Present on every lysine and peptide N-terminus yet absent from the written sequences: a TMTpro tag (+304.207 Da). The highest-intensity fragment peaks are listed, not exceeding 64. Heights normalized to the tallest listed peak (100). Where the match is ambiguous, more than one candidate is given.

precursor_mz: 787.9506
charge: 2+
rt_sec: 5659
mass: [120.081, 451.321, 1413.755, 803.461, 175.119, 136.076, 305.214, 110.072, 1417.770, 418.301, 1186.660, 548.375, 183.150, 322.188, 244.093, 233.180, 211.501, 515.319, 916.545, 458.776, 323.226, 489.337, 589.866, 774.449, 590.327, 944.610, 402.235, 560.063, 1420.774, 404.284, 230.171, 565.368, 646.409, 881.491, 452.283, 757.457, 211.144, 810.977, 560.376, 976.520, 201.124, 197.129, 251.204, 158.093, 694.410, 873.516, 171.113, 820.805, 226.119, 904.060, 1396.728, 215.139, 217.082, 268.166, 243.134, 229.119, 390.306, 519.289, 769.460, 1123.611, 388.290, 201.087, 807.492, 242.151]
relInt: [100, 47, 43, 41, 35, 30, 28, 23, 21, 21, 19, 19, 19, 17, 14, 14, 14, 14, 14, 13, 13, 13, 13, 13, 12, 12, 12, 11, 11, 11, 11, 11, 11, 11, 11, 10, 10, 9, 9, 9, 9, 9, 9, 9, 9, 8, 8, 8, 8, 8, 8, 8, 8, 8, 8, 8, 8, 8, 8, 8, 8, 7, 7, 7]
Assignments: Imm-F (120.081), y1-NH3 (158.093), y1 (175.119), cleaved tag (305.214), y2 (322.188), b1 (452.283), b2 (565.368), b3 (694.410), b4 (807.492), y7 (881.491), y9 (1123.611)
Best match: FLELFLGEFR
Est. probability: 0.99
Molecular formula: C71[13C]7H116N14[15N]2O18 | Monoisotopic mass: 1573.8829 Da | Intensity explained: 25% | Bond coverage: 6 of 9 | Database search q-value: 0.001 | Protein match: Protein phosphatase 1E (Ppm1e, Q80TL0) | Neutral mass: 1573.887 Da | Residues the ladder does not order: F5-E8

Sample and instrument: The sample material stems from Mus musculus. Experimental condition: material: whole brain. Peptides were generated by digestion with trypsin. The instrument in this experiment was Q Exactive HF-X; ions were fragmented by HCD.